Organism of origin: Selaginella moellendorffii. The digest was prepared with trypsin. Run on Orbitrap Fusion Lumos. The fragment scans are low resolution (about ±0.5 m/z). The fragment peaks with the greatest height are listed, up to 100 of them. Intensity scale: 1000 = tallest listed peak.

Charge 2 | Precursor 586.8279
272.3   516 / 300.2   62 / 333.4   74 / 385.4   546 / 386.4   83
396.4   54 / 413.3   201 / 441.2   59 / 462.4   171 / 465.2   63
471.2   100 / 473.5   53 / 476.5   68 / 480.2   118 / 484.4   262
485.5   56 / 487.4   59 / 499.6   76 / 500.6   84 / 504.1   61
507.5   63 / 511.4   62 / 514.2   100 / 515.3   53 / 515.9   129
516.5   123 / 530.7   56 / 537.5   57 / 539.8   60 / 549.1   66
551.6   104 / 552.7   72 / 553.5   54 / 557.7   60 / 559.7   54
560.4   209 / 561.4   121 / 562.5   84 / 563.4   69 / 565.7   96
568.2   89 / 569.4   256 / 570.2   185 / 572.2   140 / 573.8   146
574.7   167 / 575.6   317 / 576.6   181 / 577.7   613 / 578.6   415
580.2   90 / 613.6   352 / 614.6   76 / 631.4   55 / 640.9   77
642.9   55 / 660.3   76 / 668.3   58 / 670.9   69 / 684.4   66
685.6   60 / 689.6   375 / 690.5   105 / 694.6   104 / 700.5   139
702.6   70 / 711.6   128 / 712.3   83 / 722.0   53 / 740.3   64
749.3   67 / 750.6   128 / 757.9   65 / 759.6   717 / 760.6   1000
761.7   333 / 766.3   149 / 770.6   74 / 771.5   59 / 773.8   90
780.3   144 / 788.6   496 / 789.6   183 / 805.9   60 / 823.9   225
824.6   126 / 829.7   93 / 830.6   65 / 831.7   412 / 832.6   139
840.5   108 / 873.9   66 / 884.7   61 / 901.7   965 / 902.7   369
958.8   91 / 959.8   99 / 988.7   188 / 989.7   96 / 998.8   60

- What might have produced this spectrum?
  {"AAAQAFEVIPR": "high, 99%"}

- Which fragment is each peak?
  272.3 → y2
385.4 → y3
386.4 → y3 isotope
396.4 → b5-NH3
413.3 → b5
484.4 → y4
485.5 → y4 isotope
551.6 → y10²⁺
560.4 → b6
577.7 → p-H2O²⁺
613.6 → y5
614.6 → y5 isotope
689.6 → b7
690.5 → b7 isotope
760.6 → y6
761.7 → y6 isotope
770.6 → b8-H2O
788.6 → b8
789.6 → b8 isotope
831.7 → y7
832.6 → y7 isotope
901.7 → b9
902.7 → b9 isotope
959.8 → y8
998.8 → b10

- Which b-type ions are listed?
  b5, b6, b7, b8, b9 and b10.